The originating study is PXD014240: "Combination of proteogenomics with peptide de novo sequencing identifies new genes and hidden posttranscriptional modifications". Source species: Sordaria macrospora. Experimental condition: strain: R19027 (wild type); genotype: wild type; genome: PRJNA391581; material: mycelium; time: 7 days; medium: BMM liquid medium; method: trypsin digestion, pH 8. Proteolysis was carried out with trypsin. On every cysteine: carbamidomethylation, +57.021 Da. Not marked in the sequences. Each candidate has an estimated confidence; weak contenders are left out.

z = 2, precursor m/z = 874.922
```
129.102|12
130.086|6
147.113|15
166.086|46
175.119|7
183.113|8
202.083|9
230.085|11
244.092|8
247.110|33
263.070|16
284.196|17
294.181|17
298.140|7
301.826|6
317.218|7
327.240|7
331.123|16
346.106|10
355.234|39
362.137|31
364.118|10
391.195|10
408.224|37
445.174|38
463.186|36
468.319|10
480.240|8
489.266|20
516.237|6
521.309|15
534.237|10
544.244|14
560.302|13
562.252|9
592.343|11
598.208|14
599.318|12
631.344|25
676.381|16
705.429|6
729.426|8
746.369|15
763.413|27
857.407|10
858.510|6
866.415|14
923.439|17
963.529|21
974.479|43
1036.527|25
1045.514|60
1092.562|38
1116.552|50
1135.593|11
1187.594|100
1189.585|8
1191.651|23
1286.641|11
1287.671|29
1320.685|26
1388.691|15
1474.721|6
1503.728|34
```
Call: VM[Oxidation]DTVAAAVEDAAGDAVK
ID confidence: near certain, 99%
Elemental formula: C72H121N19O29S
Bonds covered: 13 of 17
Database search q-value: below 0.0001
Protein's organism: Sordaria macrospora
Order not fixed by the main ion series: V1-M2, V9-E10, G14-D15, A16-V17
Interpreted peaks:
- y1 +K, 147.113
- y3 +AV, 317.218
- y5 +GD, 489.266
- y6 +A, 560.302
- y7 +A, 631.344
- y8 +D, 746.369
- y10 +VE, 974.479
- y11 +A, 1045.514
- y12 +A, 1116.552
- y13 +A, 1187.594
- b2 +VM[Oxidation], 247.110
- b3 +D, 362.137
- b4 +T, 463.186
- b5 +V, 562.252
- y1-H2O, 129.102
- y1-NH3, 130.086
- y9-H2O, 857.407
- b2-CH4SO, 183.113
- b3-CH4SO, 298.140
- b4-H2O, 445.174
- b5-H2O, 544.244
- parent-NH3²⁺, 866.415
- internal AGD, 244.092
- internal M[Oxidation]D, 263.070
- internal M[Oxidation]DT-H2O, 346.106
- internal M[Oxidation]DT, 364.118